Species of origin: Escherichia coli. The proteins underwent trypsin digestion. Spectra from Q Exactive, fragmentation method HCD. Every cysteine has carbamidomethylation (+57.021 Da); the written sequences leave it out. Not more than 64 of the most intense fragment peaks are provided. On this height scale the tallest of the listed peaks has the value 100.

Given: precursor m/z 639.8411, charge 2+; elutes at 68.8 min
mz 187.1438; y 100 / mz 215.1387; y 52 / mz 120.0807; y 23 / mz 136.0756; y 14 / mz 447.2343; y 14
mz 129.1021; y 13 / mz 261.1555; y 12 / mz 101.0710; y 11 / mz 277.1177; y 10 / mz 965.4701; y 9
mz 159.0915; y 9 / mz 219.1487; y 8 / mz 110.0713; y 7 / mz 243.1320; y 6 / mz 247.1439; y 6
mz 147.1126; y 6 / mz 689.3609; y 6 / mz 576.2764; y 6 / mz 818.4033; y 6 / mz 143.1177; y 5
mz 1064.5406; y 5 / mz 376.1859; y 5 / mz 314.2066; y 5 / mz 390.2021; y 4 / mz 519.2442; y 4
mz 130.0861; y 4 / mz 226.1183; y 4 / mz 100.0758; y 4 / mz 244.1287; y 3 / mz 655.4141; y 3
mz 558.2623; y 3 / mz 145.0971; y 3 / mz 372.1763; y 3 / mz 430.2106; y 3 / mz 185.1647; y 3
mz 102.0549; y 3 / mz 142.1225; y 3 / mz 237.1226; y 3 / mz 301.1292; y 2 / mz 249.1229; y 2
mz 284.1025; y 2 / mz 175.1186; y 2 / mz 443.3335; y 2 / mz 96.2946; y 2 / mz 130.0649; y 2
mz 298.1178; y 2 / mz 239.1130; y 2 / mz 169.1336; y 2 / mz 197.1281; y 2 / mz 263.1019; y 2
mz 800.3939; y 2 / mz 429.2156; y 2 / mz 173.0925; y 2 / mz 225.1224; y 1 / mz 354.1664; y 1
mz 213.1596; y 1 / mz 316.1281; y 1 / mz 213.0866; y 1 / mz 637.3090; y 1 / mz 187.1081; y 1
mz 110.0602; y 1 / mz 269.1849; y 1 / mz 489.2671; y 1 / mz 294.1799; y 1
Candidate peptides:
1) TLVFELEWNK | 99%
Formula: C61H91N13O17
Calculated monoisotopic mass: 1277.6656 Da
Precursor mass error: +1.6 ppm
Matched intensity: 81%
Bonds covered: 8 of 9
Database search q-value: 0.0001
Organism: Escherichia coli
Residues the ladder does not order: T1-L2
Assigned peaks:
* 102.0549 = imm(E)
* 120.0807 = imm(F)
* 129.1021 = y1-H2O
* 130.0861 = y1-NH3
* 147.1126 = y1
* 159.0915 = imm(W)
* 185.1647 = internal LV-CO
* 187.1438 = a2
* 197.1281 = b2-H2O
* 213.1596 = internal LV
* 215.1387 = b2
* 219.1487 = internal VF-CO
* 225.1224 = internal EL-H2O
* 243.1320 = internal EL
* 244.1287 = y2-NH3
* 247.1439 = internal VF
* 249.1229 = internal FE-CO
* 261.1555 = y2
* 277.1177 = internal FE
* 298.1178 = internal EW-H2O
* 301.1292 = internal WN
* 314.2066 = b3
* 316.1281 = internal EW
* 354.1664 = internal ELE-H2O
* 372.1763 = internal ELE
* 376.1859 = internal VFE
* 390.2021 = internal FEL
* 429.2156 = internal LEW
* 430.2106 = y3-NH3
* 447.2343 = y3
* 489.2671 = internal LVFE
* 519.2442 = internal FELE
* 558.2623 = y4-H2O
* 576.2764 = y4
* 689.3609 = y5
* 800.3939 = y6-H2O
* 818.4033 = y6
* 965.4701 = y7
* 1064.5406 = y8